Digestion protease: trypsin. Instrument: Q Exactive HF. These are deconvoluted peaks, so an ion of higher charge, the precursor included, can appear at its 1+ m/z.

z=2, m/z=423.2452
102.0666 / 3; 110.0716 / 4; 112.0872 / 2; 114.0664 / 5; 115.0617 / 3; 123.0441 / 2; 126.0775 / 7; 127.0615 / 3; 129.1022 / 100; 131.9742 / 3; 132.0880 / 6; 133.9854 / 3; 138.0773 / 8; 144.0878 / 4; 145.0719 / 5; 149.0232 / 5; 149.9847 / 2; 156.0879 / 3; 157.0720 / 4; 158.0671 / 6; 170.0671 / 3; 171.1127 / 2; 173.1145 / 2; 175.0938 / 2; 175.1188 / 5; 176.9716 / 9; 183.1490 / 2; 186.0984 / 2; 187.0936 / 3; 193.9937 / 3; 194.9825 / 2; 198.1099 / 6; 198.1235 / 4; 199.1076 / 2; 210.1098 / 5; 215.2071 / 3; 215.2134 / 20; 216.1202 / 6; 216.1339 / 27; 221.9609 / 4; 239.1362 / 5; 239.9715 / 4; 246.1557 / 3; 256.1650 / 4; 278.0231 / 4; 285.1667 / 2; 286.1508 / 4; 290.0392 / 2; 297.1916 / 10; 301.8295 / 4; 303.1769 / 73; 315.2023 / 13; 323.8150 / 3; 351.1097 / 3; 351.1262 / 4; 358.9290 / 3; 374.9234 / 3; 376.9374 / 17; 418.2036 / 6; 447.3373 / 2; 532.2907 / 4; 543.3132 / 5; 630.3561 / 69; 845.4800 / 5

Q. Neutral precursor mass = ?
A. 844.476 Da, the result of (m/z minus 1.00728) times 2.

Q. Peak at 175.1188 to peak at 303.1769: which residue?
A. Delta = 128.0581; match: glutamine (Q) (residue mass 128.0586).

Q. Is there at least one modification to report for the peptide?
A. No, there is none to report.

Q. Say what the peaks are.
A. y(1) +R (175.12) | y(2) +Q (303.18) | y(3) +D (418.20) | y(5) +VI (630.36) | b(2) +SK (216.13) | b(3) +V (315.20) | b(5) +ID (543.31) | y(2)-18 (285.17) | y(2)-17 (286.15) | b(2)-18 (198.12) | b(2)-17 (199.11) | b(3)-18 (297.19) | prec (845.48) | Imm-R-17 (112.09)

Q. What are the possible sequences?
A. SKVIDQR
Assignment confidence: confident